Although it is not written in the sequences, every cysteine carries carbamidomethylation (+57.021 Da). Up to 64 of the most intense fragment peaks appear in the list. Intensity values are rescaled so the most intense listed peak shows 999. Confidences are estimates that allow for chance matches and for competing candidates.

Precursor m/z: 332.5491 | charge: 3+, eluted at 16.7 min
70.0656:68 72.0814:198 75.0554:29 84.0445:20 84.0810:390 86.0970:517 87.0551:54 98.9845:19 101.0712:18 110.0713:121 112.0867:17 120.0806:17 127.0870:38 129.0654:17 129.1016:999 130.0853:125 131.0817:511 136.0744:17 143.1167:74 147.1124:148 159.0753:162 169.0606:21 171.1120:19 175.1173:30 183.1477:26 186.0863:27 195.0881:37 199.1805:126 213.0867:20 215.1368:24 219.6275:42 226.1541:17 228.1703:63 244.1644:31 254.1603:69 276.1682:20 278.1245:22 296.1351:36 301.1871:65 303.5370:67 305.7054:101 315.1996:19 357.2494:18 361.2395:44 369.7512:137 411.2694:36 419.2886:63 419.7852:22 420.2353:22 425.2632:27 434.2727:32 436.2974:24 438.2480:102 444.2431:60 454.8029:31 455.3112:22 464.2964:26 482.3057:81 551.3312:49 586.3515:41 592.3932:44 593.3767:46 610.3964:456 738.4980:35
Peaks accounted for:
- 147.11: y1+
- 357.25: y3+
- 610.40: y5+
- 305.71: y5++
- 738.50: y6+
- 369.75: y6++
- 419.29: y7++
- 454.80: y8++
- 303.54: y8+++
- 159.08: b2+
- 425.26: b8++
- 129.10: y1-H2O+
- 130.09: y1-NH3+
- 593.38: y5-NH3+
- 361.24: y6-NH3++
- 131.08: a2+
- 143.12: internal-AV-CO
- 171.11: internal-AV
- 226.15: internal-KP
- 228.17: internal-VK
- 254.16: internal-PR
- 464.30: internal-PRPL
- 70.07: immonium P
- 72.08: immonium V
- 84.08: immonium K-NH3
- 86.10: immonium L/I
- 112.09: immonium R-NH3
Likeliest peptide: SAVKPRPLK (99%)
Precursor error: -3.3 ppm
Backbone bonds with an ion: 6 of 8
Taxon: Saccharomyces cerevisiae
Observed mass: 994.625 Da
Order not shown by the fragments: P5-R6, P7-L8

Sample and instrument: Taxonomy: Saccharomyces cerevisiae. Benchmark study testing how statistical analysis affects the detection of differentially abundant proteins in label-free LC-MS/MS. Four samples with a constant yeast tryptic digest background were spiked with six proteins at different known amounts, and each sample was analysed in three acquisitions. This project holds the OpenMS analysis exported to mzTab. Enzyme used for proteolysis: trypsin. Measured on Q Exactive (HCD).